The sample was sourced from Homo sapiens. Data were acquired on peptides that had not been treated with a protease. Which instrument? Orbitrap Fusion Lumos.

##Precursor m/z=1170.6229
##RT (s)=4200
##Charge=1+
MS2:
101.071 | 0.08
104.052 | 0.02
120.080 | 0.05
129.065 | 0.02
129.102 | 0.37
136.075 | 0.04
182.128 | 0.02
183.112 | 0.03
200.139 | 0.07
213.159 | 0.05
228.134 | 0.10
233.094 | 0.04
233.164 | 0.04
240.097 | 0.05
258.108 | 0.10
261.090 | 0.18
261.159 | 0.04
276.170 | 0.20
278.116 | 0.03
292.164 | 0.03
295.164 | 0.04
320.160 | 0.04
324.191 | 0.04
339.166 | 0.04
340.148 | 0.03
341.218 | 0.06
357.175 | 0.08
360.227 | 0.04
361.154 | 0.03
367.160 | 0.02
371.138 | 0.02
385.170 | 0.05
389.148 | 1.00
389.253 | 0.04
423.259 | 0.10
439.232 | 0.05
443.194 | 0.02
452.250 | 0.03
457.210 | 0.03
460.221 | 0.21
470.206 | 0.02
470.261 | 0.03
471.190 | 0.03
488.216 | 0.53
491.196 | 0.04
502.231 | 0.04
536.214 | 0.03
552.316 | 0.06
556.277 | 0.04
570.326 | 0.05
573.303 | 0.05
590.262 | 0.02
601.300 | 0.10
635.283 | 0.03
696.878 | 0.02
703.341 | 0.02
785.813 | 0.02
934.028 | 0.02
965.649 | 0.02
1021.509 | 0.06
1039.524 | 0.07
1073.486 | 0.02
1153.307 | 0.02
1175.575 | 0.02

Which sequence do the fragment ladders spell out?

Precursor m/z 1170.6229, charge 1+, neutral mass 1169.616 Da.

Reading the y ions from the C-terminus, with water plus a proton (19.018) as the start:
y2 295.164: +276.146 = a gap that may be L/I + Y (this step gives no order)
y3 423.259: +128.095 = K
y4 570.326: +147.067 = F
Gap between the last y ion and the whole peptide (MH+): 600.30 = a gap, left open

b ladder, read from the N-terminal end, beginning with a proton (1.007):
b2 261.090: +260.083 = a gap that may be E + M (this step gives no order)
b3 389.148: +128.058 = Q
b4 488.216: +99.068 = V
b5 601.300: +113.084 = L/I
b? 1039.524: +438.224 = a gap, left open
Gap from the last b ion to MH+ - H2O: 113.09 = L/I

From b 1039.524, y 295.164 and the neutral mass: 163.06 = Y

What the steps support is [260.083 Da]QVLFKYL; they leave the rest open. I and L are not distinguished.

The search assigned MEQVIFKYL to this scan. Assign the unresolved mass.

260.083: ME, 260.083 by calculation
Calculated mass 1169.615 Da; observed 1169.616 Da.

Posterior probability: 99%
Labelled peaks: b3 (389.148), b4 (488.216), a4 (460.221), internal-FK (276.170), b2 (261.090), internal-EQ (258.108), internal-QV (228.134), b5 (601.300), y3 (423.259), imm Q (101.071), internal-EQV (357.175), internal-QV-CO (200.139), b8 (1039.524), internal-QVI (341.218), b8-H2O (1021.509), y4-H2O (552.316), y4 (570.326), a5 (573.303), internal-FKY (439.232), internal-VI (213.159), imm F (120.080), internal-EQ-H2O (240.097), a2 (233.094), internal-IFK (389.253), internal-IF (261.159), internal-EQV-H2O (339.166), imm Y (136.075), internal-IF-CO (233.164), internal-VIF (360.227), y2 (295.164), a3 (361.154), internal-EQVI (470.261), b4-NH3 (471.190), internal-KY (292.164), b4-H2O (470.206), imm M (104.052)